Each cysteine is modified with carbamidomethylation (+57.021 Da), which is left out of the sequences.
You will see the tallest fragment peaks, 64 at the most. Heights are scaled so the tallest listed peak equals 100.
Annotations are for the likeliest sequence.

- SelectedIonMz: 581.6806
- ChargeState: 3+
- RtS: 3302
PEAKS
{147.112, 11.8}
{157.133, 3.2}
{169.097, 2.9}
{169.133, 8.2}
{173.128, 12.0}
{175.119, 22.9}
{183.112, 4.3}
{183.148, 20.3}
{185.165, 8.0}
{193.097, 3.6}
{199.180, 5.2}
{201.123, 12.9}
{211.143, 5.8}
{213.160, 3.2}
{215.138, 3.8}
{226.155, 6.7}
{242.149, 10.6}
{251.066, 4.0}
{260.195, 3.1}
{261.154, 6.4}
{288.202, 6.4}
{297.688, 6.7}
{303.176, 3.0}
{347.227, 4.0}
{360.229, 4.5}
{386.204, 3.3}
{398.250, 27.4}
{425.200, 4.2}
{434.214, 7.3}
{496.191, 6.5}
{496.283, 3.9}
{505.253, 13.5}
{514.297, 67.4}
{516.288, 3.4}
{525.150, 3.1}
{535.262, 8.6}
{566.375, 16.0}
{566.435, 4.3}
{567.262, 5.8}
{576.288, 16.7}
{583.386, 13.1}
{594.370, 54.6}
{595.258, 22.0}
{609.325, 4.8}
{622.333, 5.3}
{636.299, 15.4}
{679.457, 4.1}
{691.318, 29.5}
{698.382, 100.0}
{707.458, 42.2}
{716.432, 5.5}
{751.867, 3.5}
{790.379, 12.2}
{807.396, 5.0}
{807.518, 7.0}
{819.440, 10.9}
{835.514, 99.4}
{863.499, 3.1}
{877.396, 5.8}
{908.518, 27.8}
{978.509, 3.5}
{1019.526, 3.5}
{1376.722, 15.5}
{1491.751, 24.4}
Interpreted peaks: [(147.112, "y(1)"), (183.148, "int(PL-CO)"), (185.165, "int(VL-CO)"), (211.143, "int(PL)"), (213.160, "int(VL)"), (242.149, "int(LQ)"), (261.154, "y(3)"), (297.688, "b(5)++"), (398.250, "b(3)"), (514.297, "y(6)"), (566.375, "a(5)"), (594.370, "b(5)"), (679.457, "a(6)"), (698.382, "y(8)"), (707.458, "b(6)"), (807.518, "a(7)"), (835.514, "b(7)"), (908.518, "y(10)")]
Sequences that fit: {"RLQPVLQPLPSPGVGGK": "99%"}
Monoisotopic mass: 1742.0203 Da; Error: -0.2 ppm; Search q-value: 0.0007; From protein: Collagen alpha-3(VI) chain (COL6A3, P12111); Residues: 1215-1231; Organism: Homo sapiens; Observed mass: 1742.020 Da; Order not shown by the fragments: R1-Q3, P4-V5, P8-L9, P10-S11, P12-V14

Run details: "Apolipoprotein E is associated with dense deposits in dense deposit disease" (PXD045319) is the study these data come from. Sample from Homo sapiens. The study compares the glomerular proteome of two forms of C3 glomerulopathy, dense deposit disease and C3 glomerulonephritis, to explain why deposits appear dense only in dense deposit disease. Glomeruli were laser-microdissected from kidney biopsies of patient cases and controls and analysed by label-free LC-MS/MS. Recorded for this sample: material: laser-microdissected glomeruli (FFPE kidney biopsy); clinical group: dense deposit disease. Enzyme: trypsin.